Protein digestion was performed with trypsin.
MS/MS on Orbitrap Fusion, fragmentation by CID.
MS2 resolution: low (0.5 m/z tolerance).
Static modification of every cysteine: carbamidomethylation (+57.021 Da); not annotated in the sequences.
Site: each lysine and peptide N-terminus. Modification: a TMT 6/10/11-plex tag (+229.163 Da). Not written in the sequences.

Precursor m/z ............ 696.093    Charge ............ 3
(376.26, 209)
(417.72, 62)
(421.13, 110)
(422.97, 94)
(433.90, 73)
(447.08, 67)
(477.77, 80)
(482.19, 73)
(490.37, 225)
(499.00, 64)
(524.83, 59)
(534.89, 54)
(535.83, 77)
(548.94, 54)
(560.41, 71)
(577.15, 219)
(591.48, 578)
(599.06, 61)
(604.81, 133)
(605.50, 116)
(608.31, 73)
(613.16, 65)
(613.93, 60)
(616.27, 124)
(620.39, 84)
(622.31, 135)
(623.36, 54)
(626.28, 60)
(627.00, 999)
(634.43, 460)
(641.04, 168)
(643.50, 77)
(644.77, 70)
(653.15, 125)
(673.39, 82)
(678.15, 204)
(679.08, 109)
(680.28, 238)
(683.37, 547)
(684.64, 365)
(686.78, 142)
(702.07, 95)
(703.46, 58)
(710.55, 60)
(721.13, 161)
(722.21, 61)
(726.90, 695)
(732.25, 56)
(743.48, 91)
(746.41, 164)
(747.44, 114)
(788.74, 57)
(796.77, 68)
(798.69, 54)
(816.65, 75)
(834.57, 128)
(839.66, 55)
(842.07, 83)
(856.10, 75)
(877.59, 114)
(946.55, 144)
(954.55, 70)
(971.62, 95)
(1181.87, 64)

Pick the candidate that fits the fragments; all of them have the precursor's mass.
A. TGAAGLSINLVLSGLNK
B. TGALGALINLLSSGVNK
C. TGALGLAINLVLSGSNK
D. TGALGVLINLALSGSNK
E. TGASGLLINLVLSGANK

D, sequence TGALGVLINLALSGSNK. b and y ions matched: 3 for A, 2 for B, 8 for C, 11 for D and 2 for E.

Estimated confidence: 99%
Fragment ions: 376.26 (y(1)) | 417.72 (y(6)^2) | 490.37 (y(2)) | 534.89 (b(9)^2) | 560.41 (y(3)-NH3) | 577.15 (y(3)) | 591.48 (b(10)^2) | 627.00 (b(11)^2) | 634.43 (y(4)) | 680.28 (y(11)^2) | 683.37 (b(12)^2) | 703.46 (y(5)-H2O) | 710.55 (b(6)-H2O) | 726.90 (b(13)^2) | 834.57 (y(6)) | 856.10 (b(16)^2) | 954.55 (b(8)) | 1181.87 (b(10))